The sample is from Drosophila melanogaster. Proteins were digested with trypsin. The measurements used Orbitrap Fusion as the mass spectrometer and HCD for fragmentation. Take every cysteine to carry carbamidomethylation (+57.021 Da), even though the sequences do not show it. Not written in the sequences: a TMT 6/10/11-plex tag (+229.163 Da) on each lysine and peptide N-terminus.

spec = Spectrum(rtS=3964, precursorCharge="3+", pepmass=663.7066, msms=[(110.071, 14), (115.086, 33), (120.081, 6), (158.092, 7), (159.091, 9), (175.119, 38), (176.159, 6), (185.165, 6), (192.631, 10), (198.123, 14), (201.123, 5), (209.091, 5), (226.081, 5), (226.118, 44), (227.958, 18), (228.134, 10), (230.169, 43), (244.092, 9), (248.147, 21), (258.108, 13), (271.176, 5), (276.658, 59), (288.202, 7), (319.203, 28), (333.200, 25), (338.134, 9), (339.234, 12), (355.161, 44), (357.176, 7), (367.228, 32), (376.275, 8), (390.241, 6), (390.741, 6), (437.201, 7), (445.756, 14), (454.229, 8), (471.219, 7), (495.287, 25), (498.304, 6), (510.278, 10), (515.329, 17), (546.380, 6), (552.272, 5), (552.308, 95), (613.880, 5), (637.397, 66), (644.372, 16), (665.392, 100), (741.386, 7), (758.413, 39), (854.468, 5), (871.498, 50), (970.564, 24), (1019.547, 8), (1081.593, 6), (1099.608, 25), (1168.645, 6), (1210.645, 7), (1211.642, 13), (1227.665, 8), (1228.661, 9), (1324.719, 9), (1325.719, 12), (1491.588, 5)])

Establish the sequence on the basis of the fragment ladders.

The precursor sits at m/z 663.7066 with charge 3+, so the neutral mass is 1988.098 Da.

y ladder as read from the C-terminus, with water plus a proton (19.018) as the base:
y1 175.119: +156.101 = R
y2 288.202: +113.083 = L/I
y4 515.329: +227.127 = possibly A + R, or L/I + N, or Q + V (order not shown)
y5 644.372: +129.043 = E
y6 758.413: +114.041 = N
y7 871.498: +113.085 = L/I
y8 970.564: +99.066 = V
y9 1099.608: +129.044 = E
y10 1227.665: +128.057 = Q
y11 1324.719: +97.054 = P
End of the y ladder to MH+: 664.39 = unidentified residues

In the b series, reading runs from the N-terminus and begins at a proton (1.007):
b1 367.228: +366.221 = H with the terminal +229.16
b2 495.287: +128.059 = Q
b3 552.308: +57.021 = G
b4 665.392: +113.084 = L/I
b ion 1019.547: +354.155 = unidentified residues

From these steps alone: HQGLPQEVLNE(227.127 Da)LR. Leu and Ile weigh the same, so both are written L.

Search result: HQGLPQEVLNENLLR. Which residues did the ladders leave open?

227.127 = NL (calculated 227.127)
The peptide's calculated mass is 1988.101 Da.

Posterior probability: 99%
Peak labels: y1 = 175.119, y2 = 288.202, y4 = 515.329, y5 = 644.372, y6 = 758.413, y7 = 871.498, y8 = 970.564, y9 = 1099.608, y10 = 1227.665, y11 = 1324.719, b1 = 367.228, b2 = 495.287, b2(2+) = 248.147, b3 = 552.308, b3(2+) = 276.658, b4 = 665.392, b4(2+) = 333.200, b6(2+) = 445.756, b7 = 1019.547, b7(2+) = 510.278, y1-NH3 = 158.092, y2-NH3 = 271.176, y3-NH3(2+) = 192.631, y4-NH3 = 498.304, y6-NH3 = 741.386, y7-NH3 = 854.468, y9-H2O = 1081.593, y10-NH3 = 1210.645, a1 = 339.234, a4 = 637.397, int. PQ-CO = 198.123, int. NE-H2O = 226.081, int. PQ = 226.118, int. LN = 228.134, int. NE = 244.092, int. QE = 258.108, int. PQE = 355.161, int. QEV = 357.176, int. PQEV = 454.229, int. LNEN = 471.219, Imm-H = 110.071, whole tag = 230.169, y10 M+1 = 1228.661, y11 M+1 = 1325.719